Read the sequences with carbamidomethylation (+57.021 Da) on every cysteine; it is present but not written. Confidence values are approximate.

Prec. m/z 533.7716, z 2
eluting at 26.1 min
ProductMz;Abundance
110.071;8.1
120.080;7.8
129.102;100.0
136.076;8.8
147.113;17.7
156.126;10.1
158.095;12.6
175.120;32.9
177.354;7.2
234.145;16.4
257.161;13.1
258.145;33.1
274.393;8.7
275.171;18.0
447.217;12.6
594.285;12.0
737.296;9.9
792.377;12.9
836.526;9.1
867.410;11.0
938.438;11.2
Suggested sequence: KALCFGDQK, 0.99
Modified residues: only the fixed ones
Molecular formula: C46H75N13O14S
Monoisotopic mass: 1065.5277 Da
Precursor mass error: +0.9 ppm
Bonds covered: 6 of 8
From protein: Glyoxalase domain-containing protein 5 (GLOD5, A6NK44)
Taxon: Homo sapiens
Fragment assignments: {"Imm-F": 120.080, "y1-H2O": 129.102, "y1": 147.113, "y2-H2O": 257.161, "y2-NH3": 258.145, "y2": 275.171, "y4": 447.217, "y5": 594.285, "y6-NH3": 737.296, "b7": 792.377, "y7": 867.410, "y8": 938.438}

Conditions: Sampled organism(s): Homo sapiens. The study asks whether proteolytic degradation of podocyte cytoskeletal proteins in kidneys donated after brain death relates to post-transplant graft dysfunction. Pooled donor kidney biopsies from suboptimal and good outcome groups were separated by SDS-PAGE, and gel lanes were cut into slices for protein topography and migration analysis (PROTOMAP). Each pool was run in two aliquot lanes. Sample details: run type: fraction series; material: kidney cortex biopsy, pooled; fraction: gel slice 23. Cleavage enzyme: trypsin. The experiment used Q Exactive HF as its mass spectrometer.